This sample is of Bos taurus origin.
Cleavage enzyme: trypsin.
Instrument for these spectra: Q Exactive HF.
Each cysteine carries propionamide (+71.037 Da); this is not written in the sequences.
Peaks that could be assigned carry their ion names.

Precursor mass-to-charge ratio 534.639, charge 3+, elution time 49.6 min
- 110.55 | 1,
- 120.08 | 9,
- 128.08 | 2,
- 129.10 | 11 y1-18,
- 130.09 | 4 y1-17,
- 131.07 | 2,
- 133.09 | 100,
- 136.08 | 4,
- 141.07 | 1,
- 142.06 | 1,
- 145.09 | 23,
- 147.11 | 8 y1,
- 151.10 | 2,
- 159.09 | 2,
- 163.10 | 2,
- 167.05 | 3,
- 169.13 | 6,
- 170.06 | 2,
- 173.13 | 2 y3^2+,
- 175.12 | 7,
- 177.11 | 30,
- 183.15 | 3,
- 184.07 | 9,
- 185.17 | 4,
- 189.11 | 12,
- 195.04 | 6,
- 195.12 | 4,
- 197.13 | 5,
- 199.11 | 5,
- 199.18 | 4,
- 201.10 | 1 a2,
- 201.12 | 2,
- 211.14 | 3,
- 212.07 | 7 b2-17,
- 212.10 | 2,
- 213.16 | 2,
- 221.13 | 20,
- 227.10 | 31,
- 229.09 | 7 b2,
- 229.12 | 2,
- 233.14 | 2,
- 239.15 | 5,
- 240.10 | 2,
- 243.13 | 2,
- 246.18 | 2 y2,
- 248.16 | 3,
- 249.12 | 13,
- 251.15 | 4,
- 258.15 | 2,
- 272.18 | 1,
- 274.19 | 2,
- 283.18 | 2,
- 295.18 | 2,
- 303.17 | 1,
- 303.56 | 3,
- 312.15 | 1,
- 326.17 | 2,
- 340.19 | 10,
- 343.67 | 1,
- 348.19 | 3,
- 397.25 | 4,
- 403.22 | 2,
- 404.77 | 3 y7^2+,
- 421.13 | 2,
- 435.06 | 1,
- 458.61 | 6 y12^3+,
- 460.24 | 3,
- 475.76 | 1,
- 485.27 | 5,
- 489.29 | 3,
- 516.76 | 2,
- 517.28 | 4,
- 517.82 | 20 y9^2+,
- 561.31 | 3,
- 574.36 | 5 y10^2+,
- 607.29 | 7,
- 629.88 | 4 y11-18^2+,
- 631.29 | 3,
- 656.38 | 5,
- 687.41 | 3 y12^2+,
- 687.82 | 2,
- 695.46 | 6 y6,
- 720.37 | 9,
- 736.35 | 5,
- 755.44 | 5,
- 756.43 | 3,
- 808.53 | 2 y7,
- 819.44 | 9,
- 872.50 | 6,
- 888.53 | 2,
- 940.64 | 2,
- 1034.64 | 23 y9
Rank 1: NNPEIPELPRPVVK
Match probability: 0.99
Other possibilities: none
Share of listed intensity explained: 20%; Bond coverage: 8 of 13; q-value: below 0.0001; Neutral mass: 1600.895 Da
Looks chimeric with: TFVLEVM[Oxidation]GR/2 at m/z 534.28, with y1 175.12, b2 249.12, b3 348.19, y5 607.29, y6 720.37, y7 819.44